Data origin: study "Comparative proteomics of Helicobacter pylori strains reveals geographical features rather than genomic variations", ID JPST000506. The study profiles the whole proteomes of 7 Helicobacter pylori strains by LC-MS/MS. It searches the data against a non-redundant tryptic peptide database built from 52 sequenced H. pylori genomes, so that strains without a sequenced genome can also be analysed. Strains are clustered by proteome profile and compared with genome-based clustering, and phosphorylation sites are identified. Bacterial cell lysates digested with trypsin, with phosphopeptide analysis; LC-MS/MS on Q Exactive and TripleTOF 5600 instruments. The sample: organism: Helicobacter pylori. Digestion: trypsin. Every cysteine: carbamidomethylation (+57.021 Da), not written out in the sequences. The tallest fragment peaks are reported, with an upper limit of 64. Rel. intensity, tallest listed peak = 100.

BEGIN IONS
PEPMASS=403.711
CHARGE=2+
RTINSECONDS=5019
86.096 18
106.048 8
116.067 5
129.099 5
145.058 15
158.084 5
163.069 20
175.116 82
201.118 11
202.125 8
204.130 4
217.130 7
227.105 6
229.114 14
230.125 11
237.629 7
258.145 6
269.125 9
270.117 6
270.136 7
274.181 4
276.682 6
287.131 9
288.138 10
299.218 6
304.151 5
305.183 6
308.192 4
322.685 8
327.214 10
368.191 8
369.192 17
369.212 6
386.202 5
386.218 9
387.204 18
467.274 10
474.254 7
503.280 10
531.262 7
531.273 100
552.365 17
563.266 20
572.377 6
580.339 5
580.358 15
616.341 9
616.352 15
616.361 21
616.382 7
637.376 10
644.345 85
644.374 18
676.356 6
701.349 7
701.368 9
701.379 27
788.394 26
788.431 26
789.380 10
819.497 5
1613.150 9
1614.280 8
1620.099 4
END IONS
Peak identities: b5 531.273, b6 644.345, b7 701.379, a6 616.361, y2 163.069, Imm-L/I 86.096, b6-CH4SO 580.358, y2-H2O 145.058, b4-NH3++ 229.114, b5-CH4SO 467.274, b3 327.214, b7-CH4SO 637.376, a5 503.280, y1 106.048, b6++ 322.685, b4 474.254, b4++ 237.629, y3-H2O 258.145, a3 299.218
Top candidate: RVAM[+15.9949]GLGS
Confidence: near certain
Other candidates: none
Modified residues: oxidation on M4; Calculated monoisotopic mass: 805.4116 Da; Matched intensity: 45%; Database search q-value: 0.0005; Precursor neutral mass: 805.407 Da